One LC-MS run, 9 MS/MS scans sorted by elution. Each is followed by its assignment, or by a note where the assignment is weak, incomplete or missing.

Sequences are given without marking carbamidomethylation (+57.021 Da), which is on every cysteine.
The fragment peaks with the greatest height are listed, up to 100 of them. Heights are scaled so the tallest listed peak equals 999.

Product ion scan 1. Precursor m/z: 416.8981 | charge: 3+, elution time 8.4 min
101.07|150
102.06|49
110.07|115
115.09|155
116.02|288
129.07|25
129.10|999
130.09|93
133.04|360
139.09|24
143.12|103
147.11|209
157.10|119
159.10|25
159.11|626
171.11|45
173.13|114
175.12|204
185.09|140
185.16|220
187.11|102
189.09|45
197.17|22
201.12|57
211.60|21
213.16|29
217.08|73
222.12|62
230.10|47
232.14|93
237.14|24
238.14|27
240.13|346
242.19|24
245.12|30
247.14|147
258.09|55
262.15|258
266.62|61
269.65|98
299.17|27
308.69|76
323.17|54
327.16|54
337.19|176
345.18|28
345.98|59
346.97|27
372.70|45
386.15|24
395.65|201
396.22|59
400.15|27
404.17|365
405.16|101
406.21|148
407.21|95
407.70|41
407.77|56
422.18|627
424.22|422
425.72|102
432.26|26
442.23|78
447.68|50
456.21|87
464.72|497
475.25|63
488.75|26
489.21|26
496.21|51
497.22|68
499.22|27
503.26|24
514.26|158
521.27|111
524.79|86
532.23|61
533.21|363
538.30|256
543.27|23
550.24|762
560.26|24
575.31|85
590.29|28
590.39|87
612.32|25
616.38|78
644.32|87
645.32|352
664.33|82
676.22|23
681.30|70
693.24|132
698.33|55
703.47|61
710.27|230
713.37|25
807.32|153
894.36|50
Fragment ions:
175.12,y(1)
232.14,y(2)
238.14,y(4)++
612.32,y(5)
713.37,y(6)
425.72,y(7)++
475.25,y(8)++
524.79,y(9)++
575.31,y(10)++
201.12,b(2)
173.13,a(2)
110.07,imm H
Rank 1: VTVVHTHKDGR - 90%

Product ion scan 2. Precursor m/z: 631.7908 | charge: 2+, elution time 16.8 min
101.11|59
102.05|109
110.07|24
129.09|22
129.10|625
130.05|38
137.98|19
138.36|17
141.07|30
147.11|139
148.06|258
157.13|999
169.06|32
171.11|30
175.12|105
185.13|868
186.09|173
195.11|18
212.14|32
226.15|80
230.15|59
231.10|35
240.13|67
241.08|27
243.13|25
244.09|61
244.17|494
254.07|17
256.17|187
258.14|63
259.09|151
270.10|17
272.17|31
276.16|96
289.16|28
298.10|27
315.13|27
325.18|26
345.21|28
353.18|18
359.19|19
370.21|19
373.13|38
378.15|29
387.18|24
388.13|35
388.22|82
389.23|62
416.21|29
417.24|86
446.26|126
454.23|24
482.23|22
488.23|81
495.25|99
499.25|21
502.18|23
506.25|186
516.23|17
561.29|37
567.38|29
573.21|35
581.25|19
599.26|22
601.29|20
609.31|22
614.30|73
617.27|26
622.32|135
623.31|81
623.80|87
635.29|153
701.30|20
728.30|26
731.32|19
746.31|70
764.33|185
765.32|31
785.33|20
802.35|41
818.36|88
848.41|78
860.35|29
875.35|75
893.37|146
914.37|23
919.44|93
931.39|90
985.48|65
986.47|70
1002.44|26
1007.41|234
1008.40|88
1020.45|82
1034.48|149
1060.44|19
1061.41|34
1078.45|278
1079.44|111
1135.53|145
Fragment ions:
147.11,y(1)
244.17,y(2)
230.15,b(2)
359.19,b(3)
488.23,b(4)
617.27,b(5)
746.31,b(6)
129.10,y(1)-H2O
226.15,y(2)-H2O
499.25,y(5)-H2O
212.14,b(2)-H2O
599.26,b(5)-H2O
728.30,b(6)-H2O
101.11,a(1)
102.05,imm E
Rank 1: KTEEEEASDPK - 85%
Looks chimeric with: KTDAGMVDTTPK (2+), giving y(3) 345.21, y(4) 446.26, b(8) 818.36, y(10) 1034.48, y(11) 1135.53

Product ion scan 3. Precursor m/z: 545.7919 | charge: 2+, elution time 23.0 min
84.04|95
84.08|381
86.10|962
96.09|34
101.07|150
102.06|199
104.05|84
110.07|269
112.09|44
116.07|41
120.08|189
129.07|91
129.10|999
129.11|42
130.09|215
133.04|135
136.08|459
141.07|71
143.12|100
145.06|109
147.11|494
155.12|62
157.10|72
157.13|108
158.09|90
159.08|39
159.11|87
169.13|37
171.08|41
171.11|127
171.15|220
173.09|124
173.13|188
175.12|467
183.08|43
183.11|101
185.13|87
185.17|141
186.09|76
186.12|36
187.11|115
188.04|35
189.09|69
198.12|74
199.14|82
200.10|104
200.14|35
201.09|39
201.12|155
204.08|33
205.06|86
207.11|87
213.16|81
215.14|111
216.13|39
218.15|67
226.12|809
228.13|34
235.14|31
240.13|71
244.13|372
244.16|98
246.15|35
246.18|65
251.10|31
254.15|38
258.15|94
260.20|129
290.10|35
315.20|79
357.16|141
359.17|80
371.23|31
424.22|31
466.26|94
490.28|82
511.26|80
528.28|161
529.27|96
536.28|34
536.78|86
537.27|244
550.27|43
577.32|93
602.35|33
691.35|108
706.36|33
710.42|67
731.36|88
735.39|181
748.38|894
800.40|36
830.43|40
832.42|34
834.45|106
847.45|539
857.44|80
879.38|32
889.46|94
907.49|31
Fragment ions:
147.11,y(1)
260.20,y(2)
490.28,y(4)
577.32,y(5)
691.35,y(6)
748.38,y(7)
847.45,y(8)
424.22,y(8)++
145.06,b(2)
244.13,b(3)
129.10,y(1)-H2O
130.09,y(1)-NH3
371.23,y(3)-H2O
731.36,y(7)-NH3
830.43,y(8)-NH3
226.12,b(3)-H2O
216.13,a(3)
536.78,precursor-H2O++
84.04,imm E-H2O
84.08,imm K-NH3
86.10,imm L/I
102.06,imm E
Rank 1: GSVVGNSTELK - 98%

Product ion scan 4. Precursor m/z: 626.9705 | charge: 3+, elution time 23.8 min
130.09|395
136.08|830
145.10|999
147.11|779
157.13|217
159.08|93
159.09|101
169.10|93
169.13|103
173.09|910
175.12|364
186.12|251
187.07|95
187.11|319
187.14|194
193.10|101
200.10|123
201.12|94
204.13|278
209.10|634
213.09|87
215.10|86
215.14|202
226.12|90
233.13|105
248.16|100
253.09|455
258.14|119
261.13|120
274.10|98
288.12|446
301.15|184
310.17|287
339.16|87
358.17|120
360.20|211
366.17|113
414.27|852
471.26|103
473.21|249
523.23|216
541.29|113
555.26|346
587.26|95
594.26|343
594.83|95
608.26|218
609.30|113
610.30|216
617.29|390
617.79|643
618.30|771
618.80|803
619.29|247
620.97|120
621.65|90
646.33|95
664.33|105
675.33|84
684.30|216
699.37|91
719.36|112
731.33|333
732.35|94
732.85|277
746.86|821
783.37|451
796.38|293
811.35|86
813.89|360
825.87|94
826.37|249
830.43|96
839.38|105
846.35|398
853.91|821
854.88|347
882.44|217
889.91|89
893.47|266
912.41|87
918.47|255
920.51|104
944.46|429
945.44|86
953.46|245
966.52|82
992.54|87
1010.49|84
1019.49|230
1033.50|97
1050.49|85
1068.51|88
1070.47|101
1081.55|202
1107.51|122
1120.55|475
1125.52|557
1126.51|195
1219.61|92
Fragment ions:
147.11,y(1)
675.33,y(6)
1019.49,y(9)
1120.55,y(10)
1219.61,y(11)
610.30,y(11)++
746.86,y(14)++
796.38,y(15)++
853.91,y(16)++
173.09,b(2)
288.12,b(3)
731.33,b(14)++
130.09,y(1)-NH3
258.14,y(2)-H2O
145.10,a(2)
620.97,precursor-H2O+++
274.10,int(SDA)
Rank 1: TADVSDAVTSEKEQAAEK - 95%
Looks chimeric with: KGDAVVEMNYK (2+), giving b(2) 186.12, b(3) 301.15, y(2) 310.17, b(5) 471.26, y(4) 555.26, y(5) 684.30, b(7) 699.37, y(6) 783.37, y(7) 882.44, y(9) 1068.51, b(10) 1107.51, y(10) 1125.52

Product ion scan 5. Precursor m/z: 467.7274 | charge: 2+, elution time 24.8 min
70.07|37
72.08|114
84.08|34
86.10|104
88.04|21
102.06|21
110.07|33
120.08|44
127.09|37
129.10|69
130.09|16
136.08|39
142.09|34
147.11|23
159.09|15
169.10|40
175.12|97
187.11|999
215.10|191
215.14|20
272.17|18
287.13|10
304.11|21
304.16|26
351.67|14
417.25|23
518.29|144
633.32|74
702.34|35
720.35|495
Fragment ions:
175.12,y(1)
304.16,y(2)
417.25,y(3)
518.29,y(4)
633.32,y(5)
720.35,y(6)
215.10,b(2)
287.13,y(2)-NH3
702.34,y(6)-H2O
351.67,y(6)-H2O++
88.04,a(1)
187.11,a(2)
215.14,int(TI)
304.11,int(SDT)
72.08,imm V
86.10,imm L/I
102.06,imm E
Rank 1: DVSDTIER - 98%

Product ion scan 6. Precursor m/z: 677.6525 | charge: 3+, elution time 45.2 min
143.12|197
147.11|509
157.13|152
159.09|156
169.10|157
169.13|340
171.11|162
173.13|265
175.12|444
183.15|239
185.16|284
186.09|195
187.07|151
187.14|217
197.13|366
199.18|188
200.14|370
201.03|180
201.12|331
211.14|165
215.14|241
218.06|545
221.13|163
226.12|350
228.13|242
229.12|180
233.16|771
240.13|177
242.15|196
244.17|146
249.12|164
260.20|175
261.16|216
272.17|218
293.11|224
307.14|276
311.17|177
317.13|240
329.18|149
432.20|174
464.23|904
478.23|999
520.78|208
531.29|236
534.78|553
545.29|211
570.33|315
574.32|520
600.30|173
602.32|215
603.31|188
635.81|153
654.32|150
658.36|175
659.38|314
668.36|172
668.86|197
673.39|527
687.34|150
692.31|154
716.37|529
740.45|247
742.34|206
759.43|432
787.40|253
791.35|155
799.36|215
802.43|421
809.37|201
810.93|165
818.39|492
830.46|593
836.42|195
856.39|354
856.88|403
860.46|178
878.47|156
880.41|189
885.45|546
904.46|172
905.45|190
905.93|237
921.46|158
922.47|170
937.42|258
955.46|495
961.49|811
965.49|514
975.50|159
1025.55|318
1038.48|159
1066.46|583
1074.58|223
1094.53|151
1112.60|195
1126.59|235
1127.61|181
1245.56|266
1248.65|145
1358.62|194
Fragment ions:
147.11,y(1)
260.20,y(2)
574.32,y(5)
673.39,y(6)
802.43,y(7)
965.49,y(8)
1094.53,y(9)
809.37,b(6)
880.41,b(7)
937.42,b(8)
1066.46,b(9)
791.35,b(6)-H2O
249.12,a(2)
Rank 1: EFRFDNAGEYEVGQEIK - 98%

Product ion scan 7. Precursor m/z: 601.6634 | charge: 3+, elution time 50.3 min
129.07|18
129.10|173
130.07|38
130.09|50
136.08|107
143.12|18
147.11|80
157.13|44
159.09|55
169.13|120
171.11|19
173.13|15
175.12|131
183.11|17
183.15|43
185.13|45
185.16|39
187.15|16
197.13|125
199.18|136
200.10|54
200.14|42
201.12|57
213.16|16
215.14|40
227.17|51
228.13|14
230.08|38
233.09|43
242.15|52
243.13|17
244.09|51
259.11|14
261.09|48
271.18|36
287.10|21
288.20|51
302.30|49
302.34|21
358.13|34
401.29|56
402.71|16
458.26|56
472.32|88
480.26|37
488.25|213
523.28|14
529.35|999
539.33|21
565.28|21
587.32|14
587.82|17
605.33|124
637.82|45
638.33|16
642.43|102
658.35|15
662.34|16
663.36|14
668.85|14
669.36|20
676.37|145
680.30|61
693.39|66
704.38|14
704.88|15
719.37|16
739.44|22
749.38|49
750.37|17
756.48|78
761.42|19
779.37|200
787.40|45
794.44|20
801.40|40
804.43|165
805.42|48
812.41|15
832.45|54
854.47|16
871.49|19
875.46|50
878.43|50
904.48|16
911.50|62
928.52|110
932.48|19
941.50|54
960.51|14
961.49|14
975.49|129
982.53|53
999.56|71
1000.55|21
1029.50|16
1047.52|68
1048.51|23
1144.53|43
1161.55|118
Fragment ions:
175.12,y(1)
288.20,y(2)
605.33,y(5)
676.37,y(6)
804.43,y(7)
402.71,y(7)++
523.28,y(9)++
587.32,y(10)++
242.15,b(2)
999.56,b(8)
271.18,y(2)-NH3
658.35,y(6)-H2O
787.40,y(7)-NH3
982.53,b(8)-NH3
587.82,y(10)++ isotope
Rank 1: LQIQFQQLQASETLR - 90%
Protein: A-kinase anchor protein 9 (AKAP9, Q99996) | Position in protein: 238-252

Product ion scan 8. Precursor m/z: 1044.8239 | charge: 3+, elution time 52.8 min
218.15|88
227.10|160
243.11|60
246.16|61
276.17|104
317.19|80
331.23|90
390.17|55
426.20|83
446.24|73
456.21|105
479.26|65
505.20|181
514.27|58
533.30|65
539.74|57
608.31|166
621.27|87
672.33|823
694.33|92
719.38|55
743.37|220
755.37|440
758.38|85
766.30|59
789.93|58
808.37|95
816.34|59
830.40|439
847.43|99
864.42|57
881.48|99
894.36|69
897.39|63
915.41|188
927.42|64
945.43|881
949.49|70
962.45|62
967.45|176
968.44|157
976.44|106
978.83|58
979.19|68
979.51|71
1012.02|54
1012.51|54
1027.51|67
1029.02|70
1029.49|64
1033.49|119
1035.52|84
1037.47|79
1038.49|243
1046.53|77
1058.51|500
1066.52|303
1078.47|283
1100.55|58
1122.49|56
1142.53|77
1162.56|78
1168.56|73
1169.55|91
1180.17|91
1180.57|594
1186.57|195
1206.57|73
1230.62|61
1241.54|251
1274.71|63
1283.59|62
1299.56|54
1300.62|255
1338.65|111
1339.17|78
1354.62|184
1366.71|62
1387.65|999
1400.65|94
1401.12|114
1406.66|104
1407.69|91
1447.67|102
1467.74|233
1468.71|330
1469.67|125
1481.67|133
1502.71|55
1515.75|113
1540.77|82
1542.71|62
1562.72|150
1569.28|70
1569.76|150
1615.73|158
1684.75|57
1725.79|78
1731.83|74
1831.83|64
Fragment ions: nothing assigned
Rank 1: unassigned

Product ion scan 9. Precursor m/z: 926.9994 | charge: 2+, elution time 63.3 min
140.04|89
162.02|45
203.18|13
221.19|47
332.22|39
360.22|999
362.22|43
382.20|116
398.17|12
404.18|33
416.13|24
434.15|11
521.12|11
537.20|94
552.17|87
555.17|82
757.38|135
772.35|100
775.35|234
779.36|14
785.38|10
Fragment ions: nothing assigned
Rank 1: unassigned

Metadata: Protease for the digest: trypsin.